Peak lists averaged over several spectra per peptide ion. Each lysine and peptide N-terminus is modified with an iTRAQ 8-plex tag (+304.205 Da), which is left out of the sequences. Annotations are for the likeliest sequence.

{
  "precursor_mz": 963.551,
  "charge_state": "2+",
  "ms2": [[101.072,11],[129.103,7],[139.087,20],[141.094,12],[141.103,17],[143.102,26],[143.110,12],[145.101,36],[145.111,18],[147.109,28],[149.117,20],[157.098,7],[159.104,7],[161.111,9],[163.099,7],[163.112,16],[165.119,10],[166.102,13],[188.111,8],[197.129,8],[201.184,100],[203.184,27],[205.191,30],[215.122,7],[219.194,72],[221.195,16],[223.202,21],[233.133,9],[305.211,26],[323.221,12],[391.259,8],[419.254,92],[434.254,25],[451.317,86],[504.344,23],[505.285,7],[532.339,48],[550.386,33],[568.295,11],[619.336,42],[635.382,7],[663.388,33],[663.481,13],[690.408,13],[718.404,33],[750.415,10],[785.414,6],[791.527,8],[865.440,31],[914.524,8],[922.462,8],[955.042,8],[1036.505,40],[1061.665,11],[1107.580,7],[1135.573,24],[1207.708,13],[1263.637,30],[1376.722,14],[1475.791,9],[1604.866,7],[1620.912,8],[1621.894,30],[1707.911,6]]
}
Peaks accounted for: 451.317 [y1+ +K], 550.386 [y2+ +V], 663.481 [y3+ +I], 791.527 [y4+ +Q], 1061.665 [y7+ +GNV], 419.254 [b1+ +N], 532.339 [b2+ +L], 663.388 [b3+ +M], 750.415 [b4+ +S], 865.440 [b5+ +D], 922.462 [b6+ +G], 1036.505 [b7+ +N], 1135.573 [b8+ +V], 1263.637 [b9+ +Q], 1376.722 [b10+ +I], 1475.791 [b11+ +V], 391.259 [a1+], 504.344 [a2+], 635.382 [a3+], 1107.580 [a8+], 955.042 [p-NH3++], 101.072 [Imm-Q], 305.211 [intact tag]
Top candidate: NLMSDGNVQIVK - 99%
Chemical formula: C69[13C]14H144N22[15N]2O25S | Species: Escherichia coli | Residues whose order the peaks leave open: none

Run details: Sample organism: Escherichia coli. Fragmentation used: HCD.